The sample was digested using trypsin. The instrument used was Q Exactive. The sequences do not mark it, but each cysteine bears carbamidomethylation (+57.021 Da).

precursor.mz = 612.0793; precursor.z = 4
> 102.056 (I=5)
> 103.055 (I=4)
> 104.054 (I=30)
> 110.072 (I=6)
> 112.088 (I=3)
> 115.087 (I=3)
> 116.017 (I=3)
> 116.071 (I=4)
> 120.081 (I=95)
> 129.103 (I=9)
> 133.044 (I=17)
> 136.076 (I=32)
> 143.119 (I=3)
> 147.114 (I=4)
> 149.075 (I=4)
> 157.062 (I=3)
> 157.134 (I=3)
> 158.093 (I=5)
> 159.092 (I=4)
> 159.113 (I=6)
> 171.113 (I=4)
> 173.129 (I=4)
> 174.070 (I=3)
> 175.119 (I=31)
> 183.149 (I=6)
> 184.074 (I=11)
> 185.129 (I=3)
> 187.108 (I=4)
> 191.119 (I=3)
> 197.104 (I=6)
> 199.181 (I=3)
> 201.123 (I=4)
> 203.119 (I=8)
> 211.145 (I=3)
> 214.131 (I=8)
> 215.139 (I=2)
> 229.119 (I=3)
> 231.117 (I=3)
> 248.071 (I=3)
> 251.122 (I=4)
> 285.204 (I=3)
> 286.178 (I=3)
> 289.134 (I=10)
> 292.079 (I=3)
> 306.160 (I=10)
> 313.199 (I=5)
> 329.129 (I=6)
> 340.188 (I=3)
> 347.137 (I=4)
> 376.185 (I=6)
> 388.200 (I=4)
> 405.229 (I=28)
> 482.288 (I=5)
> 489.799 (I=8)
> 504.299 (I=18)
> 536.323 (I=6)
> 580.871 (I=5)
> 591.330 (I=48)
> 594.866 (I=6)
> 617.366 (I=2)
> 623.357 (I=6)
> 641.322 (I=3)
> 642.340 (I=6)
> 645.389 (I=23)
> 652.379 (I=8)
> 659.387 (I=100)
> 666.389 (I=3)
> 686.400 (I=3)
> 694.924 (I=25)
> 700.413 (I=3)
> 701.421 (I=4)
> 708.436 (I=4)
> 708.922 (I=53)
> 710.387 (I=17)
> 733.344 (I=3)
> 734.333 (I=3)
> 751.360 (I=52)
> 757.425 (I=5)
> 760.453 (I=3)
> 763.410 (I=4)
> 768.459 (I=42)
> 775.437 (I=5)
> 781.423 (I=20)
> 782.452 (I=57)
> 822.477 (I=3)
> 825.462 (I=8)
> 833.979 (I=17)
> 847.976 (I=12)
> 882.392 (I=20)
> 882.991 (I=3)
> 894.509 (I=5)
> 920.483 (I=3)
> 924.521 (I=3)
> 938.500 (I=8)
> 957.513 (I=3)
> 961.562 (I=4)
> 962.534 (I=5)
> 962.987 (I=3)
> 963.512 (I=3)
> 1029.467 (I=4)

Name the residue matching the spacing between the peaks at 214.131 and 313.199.
Subtraction gives 99.068, which matches the residue mass of valine (V) (99.068).

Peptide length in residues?
Residues: 21.

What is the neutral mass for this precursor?
2444.288 Da, found by subtracting 1.00728 from the m/z and multiplying the difference by 4.

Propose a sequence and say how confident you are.
GRVPLEGIRPIEVFMCSVVMR [99%]

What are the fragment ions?
m/z 175.119: y1
m/z 306.160: y2
m/z 405.229: y3
m/z 203.119: y3++
m/z 504.299: y4
m/z 591.330: y5
m/z 751.360: y6
m/z 376.185: y6++
m/z 1029.467: y8
m/z 214.131: b2
m/z 313.199: b3
m/z 652.379: b6
m/z 822.477: b8
m/z 489.799: b9++
m/z 594.866: b11++
m/z 659.387: b12++
m/z 708.922: b13++
m/z 782.452: b14++
m/z 847.976: b15++
m/z 158.093: y1-NH3
m/z 289.134: y2-NH3
m/z 388.200: y3-NH3
m/z 733.344: y6-H2O
m/z 734.333: y6-NH3
m/z 197.104: b2-NH3
m/z 961.562: b9-NH3
m/z 700.413: b13-NH3++
m/z 962.987: b17-NH3++
m/z 285.204: a3
m/z 143.119: internal GI-CO
m/z 159.113: internal SV-CO
m/z 171.113: internal GI
m/z 183.149: internal PL-CO
m/z 187.108: internal SV
m/z 201.123: internal EV-CO
m/z 211.145: internal PL
m/z 229.119: internal EV
m/z 231.117: internal VM
m/z 248.071: internal CS
m/z 286.178: internal SVV
m/z 292.079: internal MC
m/z 329.129: internal CSV-H2O
m/z 340.188: internal PLE
m/z 347.137: internal CSV
m/z 102.056: E immonium
m/z 104.054: M immonium
m/z 112.088: R-NH3 immonium
m/z 120.081: F immonium
m/z 133.044: C(cam) immonium

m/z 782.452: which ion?
Ion b14++ is the peak at m/z 782.452: the first 14 residues (GRVPLEGIRPIEVF), charge 2+.

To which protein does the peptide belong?
Small COPII coat GTPase sar1 (vtr-7, P0C583), residues 155 to 175.

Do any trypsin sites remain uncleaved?
1 missed, following R2.

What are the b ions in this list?
b2, b3, b6, b8, b9, b11, b12, b13, b14 and b15.